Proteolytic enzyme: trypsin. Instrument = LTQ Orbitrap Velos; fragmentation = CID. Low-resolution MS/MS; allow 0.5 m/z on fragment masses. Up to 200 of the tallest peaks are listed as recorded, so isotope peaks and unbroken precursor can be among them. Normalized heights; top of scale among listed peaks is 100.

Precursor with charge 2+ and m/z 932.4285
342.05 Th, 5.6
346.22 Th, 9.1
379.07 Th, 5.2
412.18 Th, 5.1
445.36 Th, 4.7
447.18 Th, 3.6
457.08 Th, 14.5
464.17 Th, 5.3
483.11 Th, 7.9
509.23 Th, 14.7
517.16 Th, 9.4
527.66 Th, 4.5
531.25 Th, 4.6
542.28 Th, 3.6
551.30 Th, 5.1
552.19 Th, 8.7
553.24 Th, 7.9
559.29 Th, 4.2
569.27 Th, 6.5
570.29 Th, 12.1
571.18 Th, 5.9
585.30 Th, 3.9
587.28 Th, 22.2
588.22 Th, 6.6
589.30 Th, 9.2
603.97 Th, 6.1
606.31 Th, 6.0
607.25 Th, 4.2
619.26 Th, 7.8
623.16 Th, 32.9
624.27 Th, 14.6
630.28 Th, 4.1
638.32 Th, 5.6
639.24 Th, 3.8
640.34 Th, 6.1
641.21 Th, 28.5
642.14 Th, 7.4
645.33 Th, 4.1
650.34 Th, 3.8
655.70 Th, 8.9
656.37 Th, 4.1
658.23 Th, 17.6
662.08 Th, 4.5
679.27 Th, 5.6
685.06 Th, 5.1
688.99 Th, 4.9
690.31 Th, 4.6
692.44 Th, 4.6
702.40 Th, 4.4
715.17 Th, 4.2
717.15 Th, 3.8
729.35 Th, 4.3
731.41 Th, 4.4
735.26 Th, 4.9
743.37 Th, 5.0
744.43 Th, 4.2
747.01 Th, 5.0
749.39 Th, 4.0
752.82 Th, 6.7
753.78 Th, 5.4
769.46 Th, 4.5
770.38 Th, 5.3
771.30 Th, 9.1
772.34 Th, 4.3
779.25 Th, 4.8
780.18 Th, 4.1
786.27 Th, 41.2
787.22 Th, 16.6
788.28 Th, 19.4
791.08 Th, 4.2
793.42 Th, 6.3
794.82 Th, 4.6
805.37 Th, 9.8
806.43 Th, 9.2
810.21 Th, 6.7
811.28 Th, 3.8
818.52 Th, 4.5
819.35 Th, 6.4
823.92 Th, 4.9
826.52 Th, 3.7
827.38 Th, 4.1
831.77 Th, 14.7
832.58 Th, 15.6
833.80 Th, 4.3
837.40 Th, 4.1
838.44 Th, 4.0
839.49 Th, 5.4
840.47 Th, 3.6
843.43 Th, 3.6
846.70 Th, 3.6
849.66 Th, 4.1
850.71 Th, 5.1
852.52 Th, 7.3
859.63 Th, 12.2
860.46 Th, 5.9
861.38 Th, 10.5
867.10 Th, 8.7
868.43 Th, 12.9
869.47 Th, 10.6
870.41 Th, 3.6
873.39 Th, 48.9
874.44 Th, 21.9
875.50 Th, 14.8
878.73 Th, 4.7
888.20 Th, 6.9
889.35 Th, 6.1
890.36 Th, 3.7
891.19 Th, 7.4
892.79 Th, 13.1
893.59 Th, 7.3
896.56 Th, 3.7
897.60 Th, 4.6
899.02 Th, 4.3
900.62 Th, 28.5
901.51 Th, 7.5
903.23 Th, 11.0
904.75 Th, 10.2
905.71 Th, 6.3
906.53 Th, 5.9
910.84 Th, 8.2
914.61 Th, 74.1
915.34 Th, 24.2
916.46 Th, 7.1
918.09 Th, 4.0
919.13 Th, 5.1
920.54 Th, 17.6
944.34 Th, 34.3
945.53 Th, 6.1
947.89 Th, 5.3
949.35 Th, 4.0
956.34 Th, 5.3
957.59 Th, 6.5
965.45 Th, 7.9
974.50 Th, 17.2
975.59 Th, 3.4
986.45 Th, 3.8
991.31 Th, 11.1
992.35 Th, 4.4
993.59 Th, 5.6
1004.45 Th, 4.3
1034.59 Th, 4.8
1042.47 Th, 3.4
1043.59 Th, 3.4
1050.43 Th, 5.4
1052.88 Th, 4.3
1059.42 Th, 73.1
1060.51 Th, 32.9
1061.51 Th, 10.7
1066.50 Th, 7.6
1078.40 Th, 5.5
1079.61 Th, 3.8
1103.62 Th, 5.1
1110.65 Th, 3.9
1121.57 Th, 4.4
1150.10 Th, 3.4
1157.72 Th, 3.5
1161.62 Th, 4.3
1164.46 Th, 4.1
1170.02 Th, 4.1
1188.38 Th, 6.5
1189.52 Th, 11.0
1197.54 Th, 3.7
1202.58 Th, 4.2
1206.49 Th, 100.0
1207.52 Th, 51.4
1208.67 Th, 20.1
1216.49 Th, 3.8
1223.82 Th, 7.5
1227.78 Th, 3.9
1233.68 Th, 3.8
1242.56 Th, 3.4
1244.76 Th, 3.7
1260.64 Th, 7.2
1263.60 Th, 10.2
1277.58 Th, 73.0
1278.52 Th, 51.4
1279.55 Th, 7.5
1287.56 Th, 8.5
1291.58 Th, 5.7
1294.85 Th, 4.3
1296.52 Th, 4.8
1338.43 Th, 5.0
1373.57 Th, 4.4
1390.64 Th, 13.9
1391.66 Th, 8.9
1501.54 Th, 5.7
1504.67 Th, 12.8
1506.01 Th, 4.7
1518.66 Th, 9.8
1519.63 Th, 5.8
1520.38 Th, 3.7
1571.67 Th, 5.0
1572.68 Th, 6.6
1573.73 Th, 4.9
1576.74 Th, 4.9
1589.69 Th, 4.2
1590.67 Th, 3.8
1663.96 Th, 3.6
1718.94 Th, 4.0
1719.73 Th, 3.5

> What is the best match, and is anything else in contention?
{"NSSANLAFDASYNYAQK": "very high, 99%"}

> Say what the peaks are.
y3 (346.22), y4 (509.23), y5 (623.16), y6 (786.27), y7 (873.39), y8 (944.34), y9 (1059.42), y10 (1206.49), y11 (1277.58), y12 (1390.64), y13 (1504.67), y15^2+ (831.77), b6 (587.28), b7 (658.23), b8 (805.37), b9 (920.54), b10 (991.31), b11 (1078.40), b14 (1518.66), b15 (1589.69), y10-17 (1189.52), b4-18 (342.05), b5-17 (457.08), b6-18 (569.27), b6-17 (570.29), b7-18 (640.34), b7-17 (641.21), b9-17 (903.23), b10-17 (974.50), b14-17 (1501.54), b15-18 (1571.67), a6 (559.29), b8-17 or y14^2+ (788.28), b6-17 M+1 (571.18), b6 M+1 (588.22), y5 M+1 (624.27), b7-17 M+1 (642.14), y6 M+1 (787.22), y7 M+1 (874.44), y8 M+1 (945.53), b10-17 M+1 (975.59), b10 M+1 (992.35), y9 M+1 (1060.51), y10 M+1 (1207.52), y11 M+1 (1278.52), y12 M+1 (1391.66), b14 M+1 (1519.63), b15 M+1 (1590.67)

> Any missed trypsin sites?
Missed sites: 0.